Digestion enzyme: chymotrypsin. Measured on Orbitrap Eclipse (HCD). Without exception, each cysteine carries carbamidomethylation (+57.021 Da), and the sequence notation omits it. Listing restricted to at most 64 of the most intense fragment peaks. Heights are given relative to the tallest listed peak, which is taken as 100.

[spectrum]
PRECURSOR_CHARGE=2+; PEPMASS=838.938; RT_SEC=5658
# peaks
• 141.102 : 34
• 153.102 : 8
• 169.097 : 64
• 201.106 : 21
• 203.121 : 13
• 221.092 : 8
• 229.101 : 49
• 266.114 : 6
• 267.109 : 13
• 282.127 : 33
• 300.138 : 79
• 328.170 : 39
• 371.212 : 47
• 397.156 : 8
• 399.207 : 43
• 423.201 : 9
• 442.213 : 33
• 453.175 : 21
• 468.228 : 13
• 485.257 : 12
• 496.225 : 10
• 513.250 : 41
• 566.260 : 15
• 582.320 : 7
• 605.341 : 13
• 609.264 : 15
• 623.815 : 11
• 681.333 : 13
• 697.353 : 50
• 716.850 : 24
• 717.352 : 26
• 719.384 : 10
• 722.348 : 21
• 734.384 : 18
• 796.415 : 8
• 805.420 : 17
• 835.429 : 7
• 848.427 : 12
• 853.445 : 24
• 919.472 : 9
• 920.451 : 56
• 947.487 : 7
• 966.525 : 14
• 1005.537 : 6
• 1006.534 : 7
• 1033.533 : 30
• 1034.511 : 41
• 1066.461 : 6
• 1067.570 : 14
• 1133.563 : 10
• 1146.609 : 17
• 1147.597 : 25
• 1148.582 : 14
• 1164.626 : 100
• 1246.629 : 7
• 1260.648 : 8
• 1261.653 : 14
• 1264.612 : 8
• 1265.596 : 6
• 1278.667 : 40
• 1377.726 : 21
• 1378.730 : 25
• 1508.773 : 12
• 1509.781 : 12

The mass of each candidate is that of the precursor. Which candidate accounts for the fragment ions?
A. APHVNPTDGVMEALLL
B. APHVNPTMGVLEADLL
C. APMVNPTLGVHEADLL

Choose C, APMVNPTLGVHEADLL.

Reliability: very high
Matched peaks: {"y6": 697.353, "y7": 796.415, "y8": 853.445, "y9": 966.525, "y10": 1067.570, "y11": 1164.626, "y12": 1278.667, "y13": 1377.726, "y14": 1508.773, "b2": 169.097, "b3": 300.138, "b4": 399.207, "b5": 513.250, "b12": 1246.629, "b12++": 623.815, "b14++": 716.850, "y8-H2O": 835.429, "y11-H2O": 1146.609, "y12-H2O": 1260.648, "y12-NH3": 1261.653, "b3-H2O": 282.127, "b5-NH3": 496.225, "a2": 141.102, "a4": 371.212, "a5": 485.257, "internal PM-CO": 201.106, "internal PM": 229.101, "internal HE": 267.109, "internal PMV": 328.170, "internal GVHE": 423.201, "internal PMVN": 442.213, "internal HEAD": 453.175, "internal PTLGVH": 605.341, "b14++ isotope": 717.352, "y13 isotope": 1378.730, "y14 isotope": 1509.781}